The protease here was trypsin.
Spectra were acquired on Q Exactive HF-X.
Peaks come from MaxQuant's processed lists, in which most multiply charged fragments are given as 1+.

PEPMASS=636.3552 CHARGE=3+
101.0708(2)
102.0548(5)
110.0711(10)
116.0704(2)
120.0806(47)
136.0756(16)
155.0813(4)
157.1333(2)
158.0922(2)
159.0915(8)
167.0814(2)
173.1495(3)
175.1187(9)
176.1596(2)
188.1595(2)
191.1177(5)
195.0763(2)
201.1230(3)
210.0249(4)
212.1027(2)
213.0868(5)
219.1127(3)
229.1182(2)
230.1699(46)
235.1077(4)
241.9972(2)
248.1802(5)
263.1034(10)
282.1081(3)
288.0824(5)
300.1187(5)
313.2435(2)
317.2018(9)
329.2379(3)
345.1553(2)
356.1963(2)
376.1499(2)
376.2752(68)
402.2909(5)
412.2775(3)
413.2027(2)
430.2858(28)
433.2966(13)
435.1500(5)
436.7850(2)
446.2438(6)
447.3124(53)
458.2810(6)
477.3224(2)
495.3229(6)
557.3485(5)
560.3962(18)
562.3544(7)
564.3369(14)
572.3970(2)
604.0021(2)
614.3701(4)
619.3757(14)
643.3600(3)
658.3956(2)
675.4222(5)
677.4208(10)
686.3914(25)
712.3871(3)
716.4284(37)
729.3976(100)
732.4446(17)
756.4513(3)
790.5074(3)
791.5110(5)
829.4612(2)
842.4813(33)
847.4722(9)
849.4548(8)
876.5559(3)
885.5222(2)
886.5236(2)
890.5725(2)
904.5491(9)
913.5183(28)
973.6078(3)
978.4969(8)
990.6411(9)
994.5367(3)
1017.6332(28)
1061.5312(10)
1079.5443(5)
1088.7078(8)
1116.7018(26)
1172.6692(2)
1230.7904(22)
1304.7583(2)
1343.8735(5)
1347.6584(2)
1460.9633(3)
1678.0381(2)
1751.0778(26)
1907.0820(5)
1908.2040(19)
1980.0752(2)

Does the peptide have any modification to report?
Yes, it has a TMT 6/10/11-plex tag on the N-terminus, deamidation on N9 and a TMT 6/10/11-plex tag on K14.

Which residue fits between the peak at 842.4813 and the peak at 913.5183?
They sit 71.0370 apart, and that matches alanine (A) (residue mass 71.0371).

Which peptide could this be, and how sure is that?
(+229.16)-SLPSDLAFN(+0.98)GDLAK(+229.16) (very strong, 99%)

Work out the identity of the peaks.
y1: 376.2752
y2: 447.3124
y3: 560.3962
y4: 675.4222
y5: 732.4446
y6: 847.4722
y7: 994.5367
b1: 317.2018
b2: 430.2858
b4: 614.3701
b5: 729.3976
b6: 842.4813
b7: 913.5183
b11: 1347.6584
y4-NH3: 658.3956
y6-H2O: 829.4612
b2-H2O: 412.2775
a2: 402.2909
a7: 885.5222
int. AF-CO: 191.1177
int. DL-CO: 201.1230
int. AF: 219.1127
int. DL: 229.1182
int. FN(+0.98)-CO: 235.1077
int. FN(+0.98): 263.1034
int. PSD-H2O: 282.1081
int. N(+0.98)GD: 288.0824
int. PSD: 300.1187
int. LPSD: 413.2027
int. FN(+0.98)GD: 435.1500
imm. F: 120.0806
whole tag: 230.1699
a7 M+1: 886.5236

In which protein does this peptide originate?
182 kDa tankyrase-1-binding protein (TNKS1BP1, Q9C0C2), residues 244 to 257.

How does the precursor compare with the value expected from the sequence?
A theoretical m/z of 636.3557 puts the error at -0.8 ppm.

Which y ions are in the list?
y1, y2, y3, y4, y5, y6 and y7.